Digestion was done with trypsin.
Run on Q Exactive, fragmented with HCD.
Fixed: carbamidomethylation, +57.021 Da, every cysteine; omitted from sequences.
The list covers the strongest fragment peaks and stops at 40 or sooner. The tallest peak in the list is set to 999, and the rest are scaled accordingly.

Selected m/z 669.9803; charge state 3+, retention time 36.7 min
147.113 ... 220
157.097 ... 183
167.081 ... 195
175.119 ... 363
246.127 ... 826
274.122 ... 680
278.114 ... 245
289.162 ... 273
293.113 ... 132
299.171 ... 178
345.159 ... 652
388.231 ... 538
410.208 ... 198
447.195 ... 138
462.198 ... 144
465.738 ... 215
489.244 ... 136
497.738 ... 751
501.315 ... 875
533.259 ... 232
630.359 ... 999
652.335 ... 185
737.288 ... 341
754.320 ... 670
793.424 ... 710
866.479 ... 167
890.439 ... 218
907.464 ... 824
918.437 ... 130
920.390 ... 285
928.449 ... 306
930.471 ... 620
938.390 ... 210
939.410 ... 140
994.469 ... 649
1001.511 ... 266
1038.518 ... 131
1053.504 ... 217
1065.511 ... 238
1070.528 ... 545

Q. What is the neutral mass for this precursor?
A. 2006.919 Da, calculated as (m/z − 1.00728) × 3.

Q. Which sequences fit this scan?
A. KNYM[Oxidation]SNPSYNYEIVNR, probability 0.99

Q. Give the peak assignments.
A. {"175.119": "y1", "278.114": "int. NY", "289.162": "y2", "293.113": "int. YE", "388.231": "y3", "462.198": "int. NPSY", "489.244": "b4-CH4SO", "501.315": "y4", "630.359": "y5", "737.288": "b6-NH3", "754.320": "b6", "793.424": "y6", "890.439": "y7-NH3", "907.464": "y7", "920.390": "b8-H2O", "1053.504": "y8-NH3", "1070.528": "y8"}

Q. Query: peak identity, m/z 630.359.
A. At m/z 630.359: y5, corresponding to the last 5 residues (EIVNR), charge 1+.

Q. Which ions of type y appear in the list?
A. y1, y2, y3, y4, y5, y6, y7 and y8.